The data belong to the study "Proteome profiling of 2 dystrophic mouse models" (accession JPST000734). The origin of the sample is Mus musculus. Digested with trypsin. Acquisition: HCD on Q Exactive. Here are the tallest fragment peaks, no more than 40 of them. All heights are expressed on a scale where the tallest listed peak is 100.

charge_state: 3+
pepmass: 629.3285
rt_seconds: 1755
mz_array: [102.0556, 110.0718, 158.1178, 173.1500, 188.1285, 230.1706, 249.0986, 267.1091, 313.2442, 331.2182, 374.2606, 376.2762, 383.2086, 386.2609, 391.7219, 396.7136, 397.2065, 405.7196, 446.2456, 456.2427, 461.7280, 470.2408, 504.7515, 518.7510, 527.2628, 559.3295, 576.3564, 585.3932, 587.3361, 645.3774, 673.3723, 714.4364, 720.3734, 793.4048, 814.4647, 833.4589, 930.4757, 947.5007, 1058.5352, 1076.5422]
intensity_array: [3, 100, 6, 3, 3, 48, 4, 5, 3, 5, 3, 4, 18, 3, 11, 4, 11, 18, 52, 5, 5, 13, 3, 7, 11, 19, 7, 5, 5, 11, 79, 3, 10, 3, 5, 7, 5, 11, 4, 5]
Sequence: (+229.16)-TDLNHENLK(+229.16)GGDD 99%
Modified residues: a TMT 6/10/11-plex tag on the N-terminus and a TMT 6/10/11-plex tag on K9 | Precursor mass error: +2.8 ppm | Bond coverage: 8 of 12 | From protein: Creatine kinase M-type (Ckm, P07310) | Measured neutral mass: 1884.964 Da | Termini: one end was not made by the enzyme | Stretches of unproven order: K9-D13
Identified fragments: Imm-E 102.0556 | Imm-H 110.0718 | whole tag 230.1706 | int. HE-H2O 249.0986 | int. HE 267.1091 | b1 331.2182 | b5-H2O++ 396.7136 | b5-NH3++ 397.2065 | b5++ 405.7196 | b2 446.2456 | b6-NH3++ 461.7280 | b6++ 470.2408 | b7-NH3++ 518.7510 | b7++ 527.2628 | b3 559.3295 | int. NLK(+229.16) 585.3932 | int. K(+229.16)GGD 587.3361 | a4 645.3774 | b4 673.3723 | int. ENLK(+229.16) 714.4364 | y5 720.3734 | b5-NH3 793.4048 | y6 833.4589 | y7-NH3 930.4757 | y7 947.5007 | y8-H2O 1058.5352 | y8 1076.5422